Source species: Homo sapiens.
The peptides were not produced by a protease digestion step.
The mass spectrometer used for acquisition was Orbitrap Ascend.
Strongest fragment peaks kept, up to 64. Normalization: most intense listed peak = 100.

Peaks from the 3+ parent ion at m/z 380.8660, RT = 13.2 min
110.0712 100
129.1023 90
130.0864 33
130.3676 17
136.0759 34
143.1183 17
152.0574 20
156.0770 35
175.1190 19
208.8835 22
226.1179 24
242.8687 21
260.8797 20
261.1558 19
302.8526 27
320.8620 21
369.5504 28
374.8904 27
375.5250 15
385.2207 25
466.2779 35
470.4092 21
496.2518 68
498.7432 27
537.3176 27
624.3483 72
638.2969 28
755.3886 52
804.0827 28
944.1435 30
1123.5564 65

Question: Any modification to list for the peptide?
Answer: No modifications to list.

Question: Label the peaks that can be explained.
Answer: 136.0759 is imm(Y); 466.2779 is y3; 537.3176 is y4; 624.3483 is y5; 755.3886 is y6

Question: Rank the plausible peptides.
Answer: KEQMSAKRY
ID confidence: 0.99
Runners-up: none in contention

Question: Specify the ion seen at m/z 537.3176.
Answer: The ion observed at m/z 537.3176 is y4. It represents the last 4 residues (AKRY), charge 1+.

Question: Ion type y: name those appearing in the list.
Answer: y3, y4, y5 and y6.

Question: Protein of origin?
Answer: Exocyst complex component 6 (EXOC6, Q8TAG9), residues 146 to 154.

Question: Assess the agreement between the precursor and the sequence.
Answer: Computed m/z 380.8659, giving +0.4 ppm error.